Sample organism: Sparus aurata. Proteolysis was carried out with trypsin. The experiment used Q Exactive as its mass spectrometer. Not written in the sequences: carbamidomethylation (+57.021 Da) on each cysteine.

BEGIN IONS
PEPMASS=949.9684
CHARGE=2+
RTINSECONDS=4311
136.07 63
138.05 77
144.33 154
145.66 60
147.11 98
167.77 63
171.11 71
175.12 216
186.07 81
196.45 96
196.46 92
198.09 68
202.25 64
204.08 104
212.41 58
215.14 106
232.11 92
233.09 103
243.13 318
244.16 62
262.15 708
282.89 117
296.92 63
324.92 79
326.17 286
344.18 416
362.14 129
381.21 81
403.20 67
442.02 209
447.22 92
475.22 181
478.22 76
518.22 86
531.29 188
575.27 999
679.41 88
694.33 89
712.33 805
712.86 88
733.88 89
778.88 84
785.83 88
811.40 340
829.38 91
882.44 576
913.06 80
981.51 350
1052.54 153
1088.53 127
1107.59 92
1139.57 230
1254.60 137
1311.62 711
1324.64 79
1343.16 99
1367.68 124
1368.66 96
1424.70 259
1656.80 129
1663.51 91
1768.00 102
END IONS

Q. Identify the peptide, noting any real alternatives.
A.
1. IETMLGDSAVAVHPTDSR (confident)

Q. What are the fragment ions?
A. 171.11 [int. LG] | 175.12 [y1] | 215.14 [a2] | 233.09 [int. TM] | 243.13 [b2] | 262.15 [y2] | 326.17 [b3-H2O] | 344.18 [b3] | 362.14 [int. ETM] | 403.20 [int. TMLG] | 447.22 [a4] | 475.22 [b4] | 478.22 [y4] | 575.27 [y5] | 694.33 [y6-H2O] | 712.33 [y6] | 712.86 [y14^2] | 811.40 [y7] | 829.38 [b8-H2O] | 882.44 [y8] | 981.51 [y9] | 1052.54 [y10] | 1088.53 [b11] | 1139.57 [y11] | 1254.60 [y12] | 1311.62 [y13] | 1324.64 [b13] | 1424.70 [y14] | 1656.80 [y16]

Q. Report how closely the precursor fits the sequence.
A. Theoretical m/z = 949.9675, thus error = +1.0 ppm.

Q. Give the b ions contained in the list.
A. b2, b3, b4, b11 and b13.

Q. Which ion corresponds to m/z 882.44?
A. The annotation at m/z 882.44 is y8, which stands for the last 8 residues (AVHPTDSR), charge 1+.